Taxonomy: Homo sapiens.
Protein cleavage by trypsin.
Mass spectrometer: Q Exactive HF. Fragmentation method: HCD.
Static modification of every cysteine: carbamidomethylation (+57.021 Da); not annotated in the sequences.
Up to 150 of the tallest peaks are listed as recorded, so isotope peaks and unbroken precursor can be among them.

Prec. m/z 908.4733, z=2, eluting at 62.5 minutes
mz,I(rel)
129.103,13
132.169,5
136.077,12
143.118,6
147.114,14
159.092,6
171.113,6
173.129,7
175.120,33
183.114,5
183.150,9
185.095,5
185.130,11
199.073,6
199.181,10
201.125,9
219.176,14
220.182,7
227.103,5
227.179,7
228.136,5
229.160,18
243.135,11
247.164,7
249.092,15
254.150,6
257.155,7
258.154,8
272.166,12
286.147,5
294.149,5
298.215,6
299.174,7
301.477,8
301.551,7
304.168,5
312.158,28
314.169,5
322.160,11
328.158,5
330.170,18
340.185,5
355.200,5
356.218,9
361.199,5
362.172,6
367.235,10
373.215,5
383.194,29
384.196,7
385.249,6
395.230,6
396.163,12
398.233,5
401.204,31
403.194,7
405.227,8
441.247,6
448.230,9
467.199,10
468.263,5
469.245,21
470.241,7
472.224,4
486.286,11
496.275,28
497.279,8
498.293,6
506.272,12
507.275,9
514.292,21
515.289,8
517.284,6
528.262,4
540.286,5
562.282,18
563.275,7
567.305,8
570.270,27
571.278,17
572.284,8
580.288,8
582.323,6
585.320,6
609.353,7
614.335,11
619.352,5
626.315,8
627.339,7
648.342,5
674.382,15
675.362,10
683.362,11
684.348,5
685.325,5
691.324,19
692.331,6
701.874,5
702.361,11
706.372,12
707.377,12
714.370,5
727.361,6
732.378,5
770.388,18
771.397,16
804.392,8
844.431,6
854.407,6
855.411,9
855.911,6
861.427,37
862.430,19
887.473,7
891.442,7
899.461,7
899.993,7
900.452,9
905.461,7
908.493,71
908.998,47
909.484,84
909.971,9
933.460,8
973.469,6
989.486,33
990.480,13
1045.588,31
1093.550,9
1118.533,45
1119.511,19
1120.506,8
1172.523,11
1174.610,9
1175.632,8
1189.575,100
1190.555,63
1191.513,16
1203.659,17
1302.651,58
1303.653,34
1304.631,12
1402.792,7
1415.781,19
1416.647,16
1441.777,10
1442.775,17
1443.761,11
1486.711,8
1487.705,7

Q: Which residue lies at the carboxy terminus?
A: Arginine, written R.

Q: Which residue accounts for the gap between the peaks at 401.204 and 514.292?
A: The gap amounts to 113.088; the matching residue is leucine or isoleucine (L/I) at residue mass 113.084.

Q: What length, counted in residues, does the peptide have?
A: Length: 16 residues.

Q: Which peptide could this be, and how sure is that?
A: {"ESLALIAEQGLENSWR": "99%"}

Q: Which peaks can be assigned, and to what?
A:
159.092  Imm-W
175.120  y1
199.073  b2-H2O
298.215  int. LAL
299.174  int. QGL
312.158  b3-H2O
330.170  b3
361.199  y2
383.194  b4-H2O
384.196  b4-H2O 13C
385.249  int. SLAL
401.204  b4
448.230  y3
496.275  b5-H2O
497.279  b5-H2O 13C
514.292  b5
562.282  y4
609.353  b6-H2O
691.324  y5
692.331  y5 13C
804.392  y6
861.427  y7
862.430  y7 13C
899.461  precursor-H2O^2
989.486  y8
1118.533  y9
1172.523  y10-NH3
1189.575  y10
1302.651  y11
1303.653  y11 13C

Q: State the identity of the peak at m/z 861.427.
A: The ion y7 gives the peak at m/z 861.427; it corresponds to the last 7 residues (GLENSWR), charge 1+.

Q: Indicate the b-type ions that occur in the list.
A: b3, b4 and b5.

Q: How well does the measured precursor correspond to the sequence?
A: The mass error is +8.7 ppm, as the calculated m/z is 908.4654.